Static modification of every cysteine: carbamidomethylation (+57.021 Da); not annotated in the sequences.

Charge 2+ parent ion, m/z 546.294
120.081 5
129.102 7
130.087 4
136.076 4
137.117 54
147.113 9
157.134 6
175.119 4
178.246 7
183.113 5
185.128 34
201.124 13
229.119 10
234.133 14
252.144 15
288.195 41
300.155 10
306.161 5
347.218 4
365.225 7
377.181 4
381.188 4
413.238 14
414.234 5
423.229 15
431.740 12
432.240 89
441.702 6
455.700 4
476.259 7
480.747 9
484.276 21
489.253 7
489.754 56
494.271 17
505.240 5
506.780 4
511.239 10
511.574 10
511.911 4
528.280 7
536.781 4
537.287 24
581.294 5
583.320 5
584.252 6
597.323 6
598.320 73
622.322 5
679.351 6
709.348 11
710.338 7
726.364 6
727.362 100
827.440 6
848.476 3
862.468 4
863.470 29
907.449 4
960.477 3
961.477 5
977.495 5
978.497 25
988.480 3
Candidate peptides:
1. LDK[Label:13C(6)15N(2)]ENAIDR[Label:13C(6)15N(4)]: toss-up, 50%
2. LDK[Label:13C(6)15N(2)]ENALDR[Label:13C(6)15N(4)]: toss-up, 50%
Neutral mass: 1090.573 Da
Marked peaks for the leading candidate: 185.128 (y1), 201.124 (a2), 229.119 (b2), 252.144 (internal DK[Label:13C(6)15N(2)]), 300.155 (y2), 347.218 (b3-H2O), 365.225 (b3), 381.188 (internal DK[Label:13C(6)15N(2)]E), 413.238 (y3), 432.240 (y7++), 476.259 (b4-H2O), 480.747 (y8-H2O++), 484.276 (y4), 489.754 (y8++), 494.271 (b4), 537.287 (prec-H2O++), 581.294 (y5-NH3), 598.320 (y5), 679.351 (b6), 709.348 (y6-H2O), 710.338 (y6-NH3), 727.362 (y6), 863.470 (y7), 961.477 (y8-NH3), 978.497 (y8)

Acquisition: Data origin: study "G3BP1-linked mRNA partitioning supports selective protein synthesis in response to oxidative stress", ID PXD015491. Sampled organism(s): Homo sapiens. Sample conditions: strain: PC-3; material: cells; extract: streptavidin pull-down of APEX-biotinylated proteins; silac mix: light empty-vector APEX control and heavy APEX-G3BP1. Digestion of the proteins employed trypsin. The measurements used Orbitrap Fusion Lumos as the mass spectrometer and HCD for fragmentation.